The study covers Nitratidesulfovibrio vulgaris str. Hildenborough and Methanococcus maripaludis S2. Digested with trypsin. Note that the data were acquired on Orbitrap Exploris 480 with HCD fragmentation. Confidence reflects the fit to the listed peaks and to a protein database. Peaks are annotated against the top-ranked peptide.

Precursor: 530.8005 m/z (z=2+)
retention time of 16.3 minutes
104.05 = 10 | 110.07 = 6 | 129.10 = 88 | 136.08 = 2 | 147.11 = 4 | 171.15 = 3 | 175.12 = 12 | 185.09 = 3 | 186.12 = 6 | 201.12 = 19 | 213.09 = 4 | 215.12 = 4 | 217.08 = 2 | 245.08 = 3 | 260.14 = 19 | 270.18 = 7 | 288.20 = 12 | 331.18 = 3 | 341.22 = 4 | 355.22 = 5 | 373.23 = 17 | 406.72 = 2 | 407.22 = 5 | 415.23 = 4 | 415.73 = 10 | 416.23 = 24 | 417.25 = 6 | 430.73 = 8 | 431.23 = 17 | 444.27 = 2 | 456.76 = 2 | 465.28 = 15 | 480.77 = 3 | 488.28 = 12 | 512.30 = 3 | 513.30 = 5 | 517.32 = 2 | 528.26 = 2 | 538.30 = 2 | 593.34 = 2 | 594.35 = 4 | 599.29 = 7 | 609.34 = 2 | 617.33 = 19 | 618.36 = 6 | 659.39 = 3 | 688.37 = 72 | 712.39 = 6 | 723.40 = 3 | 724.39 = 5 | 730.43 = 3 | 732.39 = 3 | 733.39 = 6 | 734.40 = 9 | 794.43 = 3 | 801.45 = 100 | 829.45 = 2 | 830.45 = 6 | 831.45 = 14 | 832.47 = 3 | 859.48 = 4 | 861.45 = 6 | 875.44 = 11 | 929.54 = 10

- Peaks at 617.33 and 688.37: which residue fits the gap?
  Between the peaks lies a gap of 71.04, matching alanine (A), for which the residue mass is 71.04.

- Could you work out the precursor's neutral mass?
  Mass (neutral) 1059.586 Da, computed as (m/z − 1.00728) × 2.

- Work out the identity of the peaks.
    175.12 y1
  417.25 y3
  488.28 y4
  617.33 y5
  688.37 y6
  801.45 y7
  929.54 y8
  465.28 y8++
  260.14 b2
  373.23 b3
  444.27 b4
  456.76 y8-NH3++
  355.22 b3-H2O
  104.05 Imm-M

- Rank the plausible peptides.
  1. MKIAEAIER - high, 99%

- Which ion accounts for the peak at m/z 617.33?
  The ion observed at m/z 617.33 is y5. It represents the last 5 residues (EAIER), charge 1+.

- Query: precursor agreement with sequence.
  Theoretical m/z = 530.7946, thus error = +11.1 ppm.

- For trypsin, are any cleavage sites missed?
  1; cleavage was missed after K2.

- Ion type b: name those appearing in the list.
  b2, b3 and b4.